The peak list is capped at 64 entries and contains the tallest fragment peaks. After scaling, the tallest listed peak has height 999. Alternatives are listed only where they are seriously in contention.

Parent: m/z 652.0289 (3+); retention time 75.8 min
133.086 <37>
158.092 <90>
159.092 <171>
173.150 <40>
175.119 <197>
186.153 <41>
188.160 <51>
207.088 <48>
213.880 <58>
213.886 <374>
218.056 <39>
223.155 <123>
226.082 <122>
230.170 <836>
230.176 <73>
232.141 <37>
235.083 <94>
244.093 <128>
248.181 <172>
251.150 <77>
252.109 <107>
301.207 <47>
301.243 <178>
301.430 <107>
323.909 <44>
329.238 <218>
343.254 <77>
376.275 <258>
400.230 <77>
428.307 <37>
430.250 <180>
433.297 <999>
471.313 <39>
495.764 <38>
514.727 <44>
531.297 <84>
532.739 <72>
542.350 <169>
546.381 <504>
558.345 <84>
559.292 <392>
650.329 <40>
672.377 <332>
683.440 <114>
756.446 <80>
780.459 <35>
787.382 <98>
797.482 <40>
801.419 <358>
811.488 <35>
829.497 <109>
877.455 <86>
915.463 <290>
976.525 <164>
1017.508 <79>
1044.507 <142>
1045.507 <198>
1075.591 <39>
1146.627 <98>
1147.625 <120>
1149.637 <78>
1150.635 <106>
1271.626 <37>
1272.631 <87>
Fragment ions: {"433.30": "y2", "230.17": "tag ion", "546.38": "y3", "559.29": "b3", "801.42": "b5", "672.38": "b4", "915.46": "b6", "376.28": "y1", "430.25": "b2", "1044.51": "b7", "244.09": "int EN", "223.16": "int HL-CO", "226.08": "int EN-H2O", "683.44": "y4", "252.11": "int NH", "531.30": "a3", "251.15": "int HL", "301.21": "b1", "797.48": "y5", "1271.63": "b9", "780.46": "y5-NH3"}
Leading candidate: (+229.16)-AEELENELNHLGK(+229.16) (0.99)
Mods: a TMT 6/10/11-plex tag on the N-terminus and a TMT 6/10/11-plex tag on K13
Elemental formula: C79[13C]8H142N20[15N]2O28
Precursor error: +3.9 ppm
Backbone bonds with an ion: 12 of 12
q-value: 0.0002
Residues the ladder does not order: none
Another precursor seems to contribute: (+229.16)-VVNISSMLGR/2 at m/z 652.88, with y1 175.12, y2 232.14, b2 428.31, b3 542.35, y6 650.33, b6 829.50, y8 877.46, y9 976.53

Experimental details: The origin of the sample is Mus musculus. Sample conditions: run type: fraction series; material: hippocampus; time: 12 months of age; extract: RIPA-insoluble fraction (8 M urea, 2% SDS); tmt mix: wild type and N40K transgenic; fraction: 33. The sample was digested using trypsin. How were the spectra acquired? On Q Exactive HF, using HCD.